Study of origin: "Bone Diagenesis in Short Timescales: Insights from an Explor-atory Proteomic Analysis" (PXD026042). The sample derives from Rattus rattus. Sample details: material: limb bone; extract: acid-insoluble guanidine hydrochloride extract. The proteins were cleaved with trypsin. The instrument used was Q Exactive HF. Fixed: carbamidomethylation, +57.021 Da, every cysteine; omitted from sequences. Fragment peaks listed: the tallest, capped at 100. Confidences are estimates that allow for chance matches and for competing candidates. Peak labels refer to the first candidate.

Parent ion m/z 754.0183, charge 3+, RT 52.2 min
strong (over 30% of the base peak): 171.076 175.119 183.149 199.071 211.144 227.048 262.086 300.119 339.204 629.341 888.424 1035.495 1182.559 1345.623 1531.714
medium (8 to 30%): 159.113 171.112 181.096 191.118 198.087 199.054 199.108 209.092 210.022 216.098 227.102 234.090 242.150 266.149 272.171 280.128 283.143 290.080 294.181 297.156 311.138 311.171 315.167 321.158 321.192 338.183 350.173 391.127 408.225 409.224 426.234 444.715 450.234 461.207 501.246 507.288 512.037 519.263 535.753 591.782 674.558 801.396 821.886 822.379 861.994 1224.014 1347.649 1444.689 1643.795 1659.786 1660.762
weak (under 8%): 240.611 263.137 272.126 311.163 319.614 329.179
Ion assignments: 175.12 y1+, 183.15 internal PI-CO, 198.09 internal QS-H2O, 199.11 internal EP-CO, 209.09 internal EP-H2O, 211.14 internal PI, 216.10 internal QS, 227.10 internal EP, 234.09 a2+, 242.15 internal IQ, 262.09 b2+, 283.14 internal YF-CO, 290.08 internal CE, 297.16 internal QSV-H2O, 311.14 internal YF, 315.17 internal QSV, 321.16 y2-NH3+, 338.18 y2+, 339.20 internal PIQ, 350.17 internal SVY, 391.13 b3+, 426.23 internal PIQS, 444.72 y7++, 501.25 y3+, 591.78 y9++, 629.34 y4+, 801.40 y6+, 821.89 y13-NH3++, 888.42 y7+, 1035.50 y8+, 1182.56 y9+, 1345.62 y10+, 1444.69 y11+, 1531.71 y12+, 1659.79 y13+
Proposed peptides: {"TCEPIQSVYFFSGDKYYR": "firm"}
Modifications: only the fixed ones | Calculated monoisotopic mass: 2259.0307 Da | Intensity explained: 69% | Protein: Aa1018 (Vtn, Q7TQ11) | Precursor neutral mass: 2259.033 Da | Specificity: one end was not made by the enzyme